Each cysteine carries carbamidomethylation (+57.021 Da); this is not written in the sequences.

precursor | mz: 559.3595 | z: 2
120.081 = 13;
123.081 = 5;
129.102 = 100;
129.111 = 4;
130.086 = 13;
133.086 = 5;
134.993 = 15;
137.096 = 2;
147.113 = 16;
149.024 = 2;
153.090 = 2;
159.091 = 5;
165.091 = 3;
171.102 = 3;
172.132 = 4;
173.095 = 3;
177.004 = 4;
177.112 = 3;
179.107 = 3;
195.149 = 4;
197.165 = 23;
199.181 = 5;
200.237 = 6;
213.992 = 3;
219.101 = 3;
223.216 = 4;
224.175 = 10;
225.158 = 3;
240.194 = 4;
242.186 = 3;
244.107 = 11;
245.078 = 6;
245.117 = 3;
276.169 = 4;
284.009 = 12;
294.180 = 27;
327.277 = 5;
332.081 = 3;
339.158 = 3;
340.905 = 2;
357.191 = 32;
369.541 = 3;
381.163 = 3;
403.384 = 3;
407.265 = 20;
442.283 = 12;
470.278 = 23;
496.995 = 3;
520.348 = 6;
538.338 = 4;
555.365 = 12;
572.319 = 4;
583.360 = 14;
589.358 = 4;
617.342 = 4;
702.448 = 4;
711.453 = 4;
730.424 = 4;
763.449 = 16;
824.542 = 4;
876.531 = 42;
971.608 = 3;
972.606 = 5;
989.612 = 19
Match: KLLGWLLFK
Assignment confidence: 0.99
Molecular formula: C58H92N12O10 | Theoretical neutral mass: 1116.7059 Da | Precursor mass error: -1.3 ppm | Intensity explained: 62% | From protein: Polyprenol dehydrogenase (DHRSX, Q8N5I4) | Residues: 260-268 | Neutral mass: 1116.704 Da | Order taken from the database: G4-W5
Marked peaks:
120.081 = 13 <immonium F>;
123.081 = 5 <unassigned>;
129.102 = 100 <y1-18>;
129.111 = 4 <unassigned>;
130.086 = 13 <y1-17>;
133.086 = 5 <unassigned>;
134.993 = 15 <unassigned>;
137.096 = 2 <unassigned>;
147.113 = 16 <y1>;
149.024 = 2 <unassigned>;
153.090 = 2 <unassigned>;
159.091 = 5 <immonium W>;
165.091 = 3 <unassigned>;
171.102 = 3 <unassigned>;
172.132 = 4 <unassigned>;
173.095 = 3 <unassigned>;
177.004 = 4 <unassigned>;
177.112 = 3 <unassigned>;
179.107 = 3 <unassigned>;
195.149 = 4 <unassigned>;
197.165 = 23 <unassigned>;
199.181 = 5 <unassigned>;
200.237 = 6 <unassigned>;
213.992 = 3 <unassigned>;
219.101 = 3 <unassigned>;
223.216 = 4 <unassigned>;
224.175 = 10 <b2-18>;
225.158 = 3 <b2-17>;
240.194 = 4 <unassigned>;
242.186 = 3 <b2>;
244.107 = 11 <unassigned>;
245.078 = 6 <unassigned>;
245.117 = 3 <unassigned>;
276.169 = 4 <y2-18>;
284.009 = 12 <unassigned>;
294.180 = 27 <y2>;
327.277 = 5 <a3>;
332.081 = 3 <unassigned>;
339.158 = 3 <unassigned>;
340.905 = 2 <unassigned>;
357.191 = 32 <int LGW>;
369.541 = 3 <unassigned>;
381.163 = 3 <unassigned>;
403.384 = 3 <unassigned>;
407.265 = 20 <y3>;
442.283 = 12 <unassigned>;
470.278 = 23 <int LLGW>;
496.995 = 3 <unassigned>;
520.348 = 6 <y4>;
538.338 = 4 <unassigned>;
555.365 = 12 <unassigned>;
572.319 = 4 <unassigned>;
583.360 = 14 <unassigned>;
589.358 = 4 <unassigned>;
617.342 = 4 <unassigned>;
702.448 = 4 <unassigned>;
711.453 = 4 <b6>;
730.424 = 4 <unassigned>;
763.449 = 16 <y6>;
824.542 = 4 <b7>;
876.531 = 42 <y7>;
971.608 = 3 <b8>;
972.606 = 5 <unassigned>;
989.612 = 19 <y8>

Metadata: The sample was sourced from Homo sapiens. Proteins were subjected to digestion with trypsin. These are HCD spectra.